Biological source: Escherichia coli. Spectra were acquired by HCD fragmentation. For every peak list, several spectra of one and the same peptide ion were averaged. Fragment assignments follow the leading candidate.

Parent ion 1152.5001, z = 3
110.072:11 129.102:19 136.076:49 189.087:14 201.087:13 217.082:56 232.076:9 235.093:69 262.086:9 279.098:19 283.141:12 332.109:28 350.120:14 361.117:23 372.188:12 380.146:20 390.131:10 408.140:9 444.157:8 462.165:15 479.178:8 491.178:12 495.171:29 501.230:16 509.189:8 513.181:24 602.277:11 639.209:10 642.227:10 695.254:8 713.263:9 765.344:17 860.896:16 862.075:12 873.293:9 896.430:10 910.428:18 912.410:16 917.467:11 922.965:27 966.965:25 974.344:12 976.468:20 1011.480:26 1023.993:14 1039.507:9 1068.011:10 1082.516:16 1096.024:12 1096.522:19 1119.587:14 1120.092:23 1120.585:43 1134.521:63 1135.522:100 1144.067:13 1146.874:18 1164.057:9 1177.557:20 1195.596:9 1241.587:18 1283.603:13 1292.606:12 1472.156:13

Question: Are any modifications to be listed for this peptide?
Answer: Yes, record carbamidomethylation on C25.

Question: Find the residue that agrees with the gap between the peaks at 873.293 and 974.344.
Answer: The spacing comes out at 101.051. That corresponds to threonine (T), residue mass 101.048.

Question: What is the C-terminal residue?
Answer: Aspartate (D)

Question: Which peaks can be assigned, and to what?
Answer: y2 at 235.093 | y3 at 350.120 | y4 at 513.181 | y5 at 642.227 | y6 at 713.263 | y7 at 873.293 | y8 at 974.344 | b4 at 372.188 | b5 at 501.230 | b6 at 602.277 | b7 at 765.344 | b8 at 912.410 | b9 at 1011.480 | b10 at 1082.516 | b11 at 1195.596 | b16^2 at 860.896 | b17^2 at 910.428 | b18^2 at 966.965 | b19^2 at 1023.993 | b21^2 at 1096.024 | b22^2 at 1177.557 | b23^2 at 1241.587 | b27^2 at 1472.156 | y2-18 at 217.082 | y3-18 at 332.109 | y4-18 at 495.171 | y6-18 at 695.254 | b3-18 at 283.141 | b12-18 at 1292.606 | b24-17^2 at 1283.603 | internal AE at 201.087 | internal C[+57.0215]A at 232.076 | internal TC[+57.0215] at 262.086 | internal YD at 279.098 | internal C[+57.0215]AE at 361.117 | internal YDT at 380.146 | internal EYD-18 at 390.131 | internal EYD at 408.140 | internal TC[+57.0215]AE at 462.165 | internal AEYD at 479.178 | internal EYDT at 509.189 | immonium H at 110.072 | immonium Y at 136.076 | b21^2+i at 1096.522

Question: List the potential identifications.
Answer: DGKAETYFVALDDTGHVINSGYQTC[+57.0215]AEYDTD (99%)